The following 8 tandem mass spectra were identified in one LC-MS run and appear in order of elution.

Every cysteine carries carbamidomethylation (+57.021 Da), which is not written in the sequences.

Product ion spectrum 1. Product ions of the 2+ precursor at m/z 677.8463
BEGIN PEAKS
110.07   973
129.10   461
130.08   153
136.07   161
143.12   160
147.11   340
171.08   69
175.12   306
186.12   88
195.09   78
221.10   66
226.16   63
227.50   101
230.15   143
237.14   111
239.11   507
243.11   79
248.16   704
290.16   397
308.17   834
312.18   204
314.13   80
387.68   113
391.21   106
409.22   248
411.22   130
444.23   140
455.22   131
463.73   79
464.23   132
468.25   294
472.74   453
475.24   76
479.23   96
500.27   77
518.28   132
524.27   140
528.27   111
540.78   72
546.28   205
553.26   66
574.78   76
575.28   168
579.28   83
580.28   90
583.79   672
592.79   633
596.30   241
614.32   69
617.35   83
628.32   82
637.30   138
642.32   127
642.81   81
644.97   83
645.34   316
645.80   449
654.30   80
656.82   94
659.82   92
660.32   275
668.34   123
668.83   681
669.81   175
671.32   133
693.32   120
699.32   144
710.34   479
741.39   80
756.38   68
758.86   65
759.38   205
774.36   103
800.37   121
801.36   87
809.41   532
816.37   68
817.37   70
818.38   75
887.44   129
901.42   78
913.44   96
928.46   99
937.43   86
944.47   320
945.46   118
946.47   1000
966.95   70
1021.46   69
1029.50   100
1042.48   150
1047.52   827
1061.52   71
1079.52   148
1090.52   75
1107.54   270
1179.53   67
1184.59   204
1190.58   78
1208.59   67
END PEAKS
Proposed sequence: AVHTHVNQGYTK [99%]
Mods: none; Theoretical neutral mass: 1353.6789 Da
Peak assignments: 946.47 [y8]; 110.07 [H immonium]; 308.17 [b3]; 1047.52 [y9]; 248.16 [y2]; 668.83 [precursor-H2O^2+]; 583.79 [y10-H2O^2+]; 592.79 [y10^2+]; 809.41 [y7]; 239.11 [internal HT]; 710.34 [y6]; 129.10 [y1-H2O]; 472.74 [b9^2+]; 290.16 [b3-H2O]; 147.11 [y1]; 944.47 [b9]; 645.34 [b6]; 468.25 [y4]; 1107.54 [b10]; 409.22 [b4]; 596.30 [y5]; 759.38 [b7]; 546.28 [b5]; 1184.59 [y10]; 136.07 [Y immonium]; 143.12 [a2]; 130.08 [y1-NH3]; 230.15 [y2-H2O]; 444.23 [b8^2+]; 524.27 [y9^2+]; 518.28 [a5]; 464.23 [b9-NH3^2+]; 411.22 [y3]; 887.44 [b8]; 642.32 [y11^2+]; 693.32 [y6-NH3]; 237.14 [internal VH]; 528.27 [b5-H2O]; 391.21 [b4-H2O]; 1029.50 [y9-H2O]; 928.46 [y8-H2O]; 479.23 [internal HVNQ]; 617.35 [a6]; 579.28 [y5-NH3]; 741.39 [b7-H2O]; 243.11 [internal NQ]; 463.73 [b9-H2O^2+]; 1190.58 [b11-H2O]; 475.24 [internal VHTH]; 1090.52 [b10-NH3]; 1208.59 [b11]; 221.10 [internal HT-H2O]

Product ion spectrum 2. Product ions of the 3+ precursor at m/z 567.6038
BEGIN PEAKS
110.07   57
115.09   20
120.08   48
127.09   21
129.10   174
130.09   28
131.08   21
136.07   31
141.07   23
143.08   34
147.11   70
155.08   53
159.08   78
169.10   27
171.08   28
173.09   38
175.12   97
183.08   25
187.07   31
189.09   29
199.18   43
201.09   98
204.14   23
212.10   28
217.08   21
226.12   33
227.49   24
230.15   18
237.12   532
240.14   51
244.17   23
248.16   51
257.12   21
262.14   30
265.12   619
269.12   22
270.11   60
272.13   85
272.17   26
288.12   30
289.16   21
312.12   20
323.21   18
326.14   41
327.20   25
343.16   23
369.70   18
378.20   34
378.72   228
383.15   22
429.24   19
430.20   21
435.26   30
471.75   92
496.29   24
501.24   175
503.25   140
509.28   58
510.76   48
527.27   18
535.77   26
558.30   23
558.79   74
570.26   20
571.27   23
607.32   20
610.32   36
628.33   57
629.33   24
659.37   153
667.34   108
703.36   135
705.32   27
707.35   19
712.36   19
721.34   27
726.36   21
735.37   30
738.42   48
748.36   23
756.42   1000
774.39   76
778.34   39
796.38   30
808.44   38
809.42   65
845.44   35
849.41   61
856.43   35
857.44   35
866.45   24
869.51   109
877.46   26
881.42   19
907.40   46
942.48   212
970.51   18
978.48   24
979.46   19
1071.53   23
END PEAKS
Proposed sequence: ASEAEAAEPAAPTKDDK [90%]
Mods: none; Theoretical neutral mass: 1699.7901 Da
Peak assignments: 942.48 [y9]; 129.10 [y1-H2O]; 703.36 [y6]; 471.75 [y9^2+]; 159.08 [b2]; 774.39 [y7]; 147.11 [y1]; 270.11 [b3-H2O]; 845.44 [y8]; 288.12 [b3]; 262.14 [y2]; 189.09 [y3^2+]; 130.09 [y1-NH3]; 1071.53 [y10]; 141.07 [b2-H2O]; 131.08 [a2]; 607.32 [y12^2+]; 707.35 [y14^2+]; 527.27 [y10-H2O^2+]

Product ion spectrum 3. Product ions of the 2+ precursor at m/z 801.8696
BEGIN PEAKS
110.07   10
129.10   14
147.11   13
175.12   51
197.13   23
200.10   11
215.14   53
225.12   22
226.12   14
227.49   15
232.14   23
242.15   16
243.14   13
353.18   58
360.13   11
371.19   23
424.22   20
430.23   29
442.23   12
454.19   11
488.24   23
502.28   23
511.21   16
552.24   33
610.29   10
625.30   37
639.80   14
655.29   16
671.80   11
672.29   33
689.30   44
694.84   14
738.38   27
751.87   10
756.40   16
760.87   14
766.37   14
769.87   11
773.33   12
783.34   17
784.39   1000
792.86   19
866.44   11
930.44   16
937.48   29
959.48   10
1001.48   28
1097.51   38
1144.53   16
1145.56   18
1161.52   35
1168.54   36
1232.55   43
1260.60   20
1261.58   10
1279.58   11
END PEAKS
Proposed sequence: ELQACAQLHGNSM(ox)K [99%]
Mods: oxidation on M13; Theoretical neutral mass: 1601.7290 Da
Peak assignments: 353.18 [b3-H2O]; 215.14 [a2]; 689.30 [y6]; 1232.55 [y11]; 1097.51 [y10-CH4SO]; 625.30 [y6-CH4SO]; 1168.54 [y11-CH4SO]; 1161.52 [y10]; 552.24 [y5]; 672.29 [y12-NH3^2+]; 937.48 [y9-CH4SO]; 1001.48 [y9]; 738.38 [y7-CH4SO]; 488.24 [y5-CH4SO]; 371.19 [b3]; 225.12 [b2-H2O]; 424.22 [b4-H2O]; 792.86 [precursor-H2O^2+]; 783.34 [b7-H2O]; 930.44 [y8]; 655.29 [b12^2+]; 242.15 [internal LQ]; 129.10 [y1-H2O]; 243.14 [b2]; 147.11 [y1]; 442.23 [b4]; 200.10 [internal QA]; 671.80 [y12-H2O^2+]; 769.87 [precursor-CH4SO^2+]; 360.13 [internal QAC]; 110.07 [H immonium]

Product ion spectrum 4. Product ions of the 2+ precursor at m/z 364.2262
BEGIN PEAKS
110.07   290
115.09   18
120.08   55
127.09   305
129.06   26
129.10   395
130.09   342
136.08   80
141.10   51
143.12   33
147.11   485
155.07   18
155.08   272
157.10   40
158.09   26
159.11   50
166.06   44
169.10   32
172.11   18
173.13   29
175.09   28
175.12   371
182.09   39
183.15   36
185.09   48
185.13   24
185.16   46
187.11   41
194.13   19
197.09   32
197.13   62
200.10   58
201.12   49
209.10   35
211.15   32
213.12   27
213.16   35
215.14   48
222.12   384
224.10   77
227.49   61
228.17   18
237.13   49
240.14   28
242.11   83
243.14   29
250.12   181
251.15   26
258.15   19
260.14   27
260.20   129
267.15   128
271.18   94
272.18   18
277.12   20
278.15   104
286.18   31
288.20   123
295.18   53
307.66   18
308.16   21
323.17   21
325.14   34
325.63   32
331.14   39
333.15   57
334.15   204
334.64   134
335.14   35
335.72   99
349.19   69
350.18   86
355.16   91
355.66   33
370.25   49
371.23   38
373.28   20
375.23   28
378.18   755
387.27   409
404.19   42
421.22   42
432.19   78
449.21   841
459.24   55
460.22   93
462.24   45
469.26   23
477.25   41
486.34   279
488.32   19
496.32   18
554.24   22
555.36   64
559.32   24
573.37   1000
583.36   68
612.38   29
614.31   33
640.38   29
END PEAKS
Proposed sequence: GPSVVLR [99%]
Mods: none; Theoretical neutral mass: 726.4388 Da
Peak assignments: 573.37 [y5]; 387.27 [y3]; 175.12 [y1]; 127.09 [a2]; 486.34 [y4]; 155.08 [b2]; 288.20 [y2]; 335.72 [y6^2+]; 271.18 [y2-NH3]; 242.11 [b3]; 224.10 [b3-H2O]; 555.36 [y5-H2O]; 370.25 [y3-NH3]; 158.09 [y1-NH3]; 323.17 [b4-H2O]

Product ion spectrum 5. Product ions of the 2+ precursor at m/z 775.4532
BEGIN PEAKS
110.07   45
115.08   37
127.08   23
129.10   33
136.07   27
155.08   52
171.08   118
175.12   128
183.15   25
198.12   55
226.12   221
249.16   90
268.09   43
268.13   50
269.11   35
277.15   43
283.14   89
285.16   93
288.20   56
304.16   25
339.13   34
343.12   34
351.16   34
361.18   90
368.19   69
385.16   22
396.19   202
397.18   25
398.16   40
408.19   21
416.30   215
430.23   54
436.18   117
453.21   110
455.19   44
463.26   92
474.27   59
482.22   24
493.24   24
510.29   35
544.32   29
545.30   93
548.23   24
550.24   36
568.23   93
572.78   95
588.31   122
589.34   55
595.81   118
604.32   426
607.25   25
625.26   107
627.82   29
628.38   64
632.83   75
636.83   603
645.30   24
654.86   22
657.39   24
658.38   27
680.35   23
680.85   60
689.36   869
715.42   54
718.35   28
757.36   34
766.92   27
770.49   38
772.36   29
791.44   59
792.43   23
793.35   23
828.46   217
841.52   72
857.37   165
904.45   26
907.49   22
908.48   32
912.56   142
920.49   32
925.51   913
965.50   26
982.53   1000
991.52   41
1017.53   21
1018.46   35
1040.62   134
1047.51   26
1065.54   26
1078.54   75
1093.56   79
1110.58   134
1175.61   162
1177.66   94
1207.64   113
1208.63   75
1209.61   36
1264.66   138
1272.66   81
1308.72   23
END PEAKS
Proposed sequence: KLMHQAALLGQALR [90%]
Mods: none; Theoretical neutral mass: 1548.8923 Da
Peak assignments: 912.56 [y9]; 1040.62 [y10]; 175.12 [y1]; 1177.66 [y11]; 841.52 [y8]; 288.20 [y2]; 589.34 [y11^2+]; 110.07 [H immonium]; 770.49 [y7]; 510.29 [b4]; 544.32 [y5]; 1308.72 [y12]; 654.86 [y12^2+]

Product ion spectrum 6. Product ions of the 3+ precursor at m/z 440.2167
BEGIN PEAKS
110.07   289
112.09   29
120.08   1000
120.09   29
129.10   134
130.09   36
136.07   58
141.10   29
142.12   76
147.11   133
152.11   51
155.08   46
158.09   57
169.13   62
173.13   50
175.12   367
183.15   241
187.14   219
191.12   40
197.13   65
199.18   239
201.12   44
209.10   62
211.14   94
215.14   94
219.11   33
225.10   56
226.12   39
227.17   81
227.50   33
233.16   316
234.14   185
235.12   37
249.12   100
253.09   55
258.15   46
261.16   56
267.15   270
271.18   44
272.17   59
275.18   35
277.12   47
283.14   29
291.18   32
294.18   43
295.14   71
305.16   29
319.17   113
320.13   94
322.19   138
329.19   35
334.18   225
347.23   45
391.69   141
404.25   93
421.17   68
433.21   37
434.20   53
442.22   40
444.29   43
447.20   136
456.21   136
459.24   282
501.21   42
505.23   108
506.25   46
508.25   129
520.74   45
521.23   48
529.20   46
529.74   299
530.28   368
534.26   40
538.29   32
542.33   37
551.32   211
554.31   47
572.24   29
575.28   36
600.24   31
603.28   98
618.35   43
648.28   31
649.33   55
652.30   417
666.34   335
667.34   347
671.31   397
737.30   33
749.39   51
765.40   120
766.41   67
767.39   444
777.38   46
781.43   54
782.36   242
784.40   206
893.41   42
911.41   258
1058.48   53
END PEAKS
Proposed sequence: IFFEDHAHFR [99%]
Mods: none; Theoretical neutral mass: 1317.6255 Da
Peak assignments: 120.08 [F immonium]; 652.30 [b5]; 530.28 [y4]; 175.12 [y1]; 667.34 [y5]; 233.16 [a2]; 529.74 [y8^2+]; 110.07 [H immonium]; 459.24 [y3]; 267.15 [internal FF-CO]; 911.41 [y7]; 782.36 [y6]; 334.18 [y5^2+]; 391.69 [y6^2+]; 322.19 [y2]; 447.20 [y7-H2O^2+]; 456.21 [y7^2+]; 249.12 [internal FE-CO]; 603.28 [y9^2+]; 295.14 [internal FF]; 209.10 [internal HA]; 158.09 [y1-NH3]; 225.10 [internal DH-CO]; 261.16 [b2]; 253.09 [internal DH]; 1058.48 [y8]; 521.23 [y8-NH3^2+]; 277.12 [internal FE]; 529.20 [internal FEDH]; 520.74 [y8-H2O^2+]; 893.41 [y7-H2O]; 442.22 [y3-NH3]; 112.09 [R-NH3 immonium]; 305.16 [y2-NH3]

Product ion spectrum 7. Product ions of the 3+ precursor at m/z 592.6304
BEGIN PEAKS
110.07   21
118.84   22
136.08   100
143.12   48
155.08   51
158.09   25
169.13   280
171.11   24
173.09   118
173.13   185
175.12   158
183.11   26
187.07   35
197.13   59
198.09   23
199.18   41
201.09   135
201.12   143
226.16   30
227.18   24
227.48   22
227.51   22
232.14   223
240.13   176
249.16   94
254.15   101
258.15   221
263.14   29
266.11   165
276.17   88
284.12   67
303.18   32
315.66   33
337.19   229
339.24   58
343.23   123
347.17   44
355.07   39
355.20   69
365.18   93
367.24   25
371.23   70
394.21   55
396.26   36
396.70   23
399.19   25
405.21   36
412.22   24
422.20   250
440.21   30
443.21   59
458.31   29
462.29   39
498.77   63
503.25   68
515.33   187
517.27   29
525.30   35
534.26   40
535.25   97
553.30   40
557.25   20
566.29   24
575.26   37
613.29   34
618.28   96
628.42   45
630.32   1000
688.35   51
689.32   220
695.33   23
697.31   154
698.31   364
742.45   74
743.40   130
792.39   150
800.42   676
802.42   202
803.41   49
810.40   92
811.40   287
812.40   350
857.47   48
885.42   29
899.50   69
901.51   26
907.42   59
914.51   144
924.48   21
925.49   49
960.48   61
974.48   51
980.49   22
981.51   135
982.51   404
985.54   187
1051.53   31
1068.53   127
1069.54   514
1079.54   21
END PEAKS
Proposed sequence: KQCASLQSAIADAEQR [99%]
Mods: only the fixed ones; Theoretical neutral mass: 1774.8632 Da
Peak assignments: 1069.54 [b10-H2O]; 689.32 [y6]; 802.42 [y7]; 240.13 [b2-NH3]; 175.12 [y1]; 792.39 [b15-H2O^2+]; 618.28 [y5]; 503.25 [y4]; 960.48 [y9]; 443.21 [b8-H2O^2+]; 974.48 [b9]; 688.35 [b6]; 575.26 [b5]; 303.18 [y2]; 885.42 [b8-H2O]; 158.09 [y1-NH3]; 557.25 [b5-H2O]

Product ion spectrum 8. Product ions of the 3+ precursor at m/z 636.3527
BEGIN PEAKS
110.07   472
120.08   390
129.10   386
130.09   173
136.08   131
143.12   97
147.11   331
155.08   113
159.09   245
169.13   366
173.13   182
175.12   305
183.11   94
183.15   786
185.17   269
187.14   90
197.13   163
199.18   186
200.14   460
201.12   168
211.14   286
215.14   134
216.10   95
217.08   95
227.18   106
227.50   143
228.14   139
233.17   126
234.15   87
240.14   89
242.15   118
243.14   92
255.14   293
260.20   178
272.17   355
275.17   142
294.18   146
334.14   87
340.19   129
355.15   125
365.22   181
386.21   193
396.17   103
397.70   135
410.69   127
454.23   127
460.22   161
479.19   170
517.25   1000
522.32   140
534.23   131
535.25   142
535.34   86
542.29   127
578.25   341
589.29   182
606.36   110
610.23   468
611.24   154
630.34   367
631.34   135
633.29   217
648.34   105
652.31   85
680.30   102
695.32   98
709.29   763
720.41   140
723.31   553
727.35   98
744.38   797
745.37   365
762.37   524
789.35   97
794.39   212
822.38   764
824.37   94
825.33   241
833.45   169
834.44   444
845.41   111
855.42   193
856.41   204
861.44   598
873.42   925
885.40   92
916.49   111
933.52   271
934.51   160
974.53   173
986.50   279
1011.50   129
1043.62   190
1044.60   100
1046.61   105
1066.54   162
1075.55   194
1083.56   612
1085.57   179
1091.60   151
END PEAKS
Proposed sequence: KEYGGLNVLVNNAGIAFK [99%]
Mods: none; Theoretical neutral mass: 1906.0312 Da
Peak assignments: 744.38 [b7-H2O]; 861.44 [b8]; 762.37 [b7]; 834.44 [y8]; 120.08 [F immonium]; 129.10 [y1-H2O]; 630.34 [precursor-H2O^3+]; 147.11 [y1]; 933.52 [y9]; 365.22 [y3]; 130.09 [y1-NH3]; 974.53 [b9]; 833.45 [a8]; 460.22 [b4-H2O]; 294.18 [y2]; 535.25 [b5]; 720.41 [y7]; 228.14 [internal GGL]; 136.08 [Y immonium]; 242.15 [internal AGI]; 916.49 [y9-NH3]; 606.36 [y6]; 1046.61 [y10]; 648.34 [b6]; 183.11 [y3^2+]; 240.14 [b2-H2O]

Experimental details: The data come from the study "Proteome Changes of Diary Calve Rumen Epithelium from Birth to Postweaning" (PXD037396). Organism of origin: Bos taurus. Sample details: strain: Holstein; material: rumen epithelium. Digestion was done with trypsin. Measured on Q Exactive HF (HCD).